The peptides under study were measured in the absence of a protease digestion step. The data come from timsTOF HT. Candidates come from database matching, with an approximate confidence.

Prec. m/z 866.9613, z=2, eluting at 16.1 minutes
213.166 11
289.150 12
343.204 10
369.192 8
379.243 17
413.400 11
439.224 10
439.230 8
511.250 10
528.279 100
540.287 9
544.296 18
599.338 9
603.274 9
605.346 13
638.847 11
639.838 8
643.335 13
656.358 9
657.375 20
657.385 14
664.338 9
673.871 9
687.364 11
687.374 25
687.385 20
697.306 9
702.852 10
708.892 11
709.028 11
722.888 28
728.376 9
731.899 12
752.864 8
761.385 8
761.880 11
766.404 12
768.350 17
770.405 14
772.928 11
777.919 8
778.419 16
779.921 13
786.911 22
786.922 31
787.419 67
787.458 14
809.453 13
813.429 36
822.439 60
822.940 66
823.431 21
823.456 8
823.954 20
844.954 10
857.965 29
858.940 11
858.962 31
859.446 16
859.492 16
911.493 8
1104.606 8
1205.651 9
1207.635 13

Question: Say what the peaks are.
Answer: 289.150 (y3), 528.279 (y6), 544.296 (b5), 657.385 (b6), 1104.606 (b10), 1205.651 (b11), 687.374 (b13^2+), 722.888 (b14^2+), 786.922 (b15^2+), 822.439 (b16^2+), 511.250 (y6-NH3), 643.335 (b12-NH3^2+), 777.919 (b15-H2O^2+), 778.419 (b15-NH3^2+), 813.429 (b16-H2O^2+), 857.965 (precursor-H2O^2+), 439.230 (internal-PAAQA), 822.940 (b16^2+ isotope)

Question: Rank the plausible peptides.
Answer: VLGHHLGKDFTPAAQAA (confidence 0.99)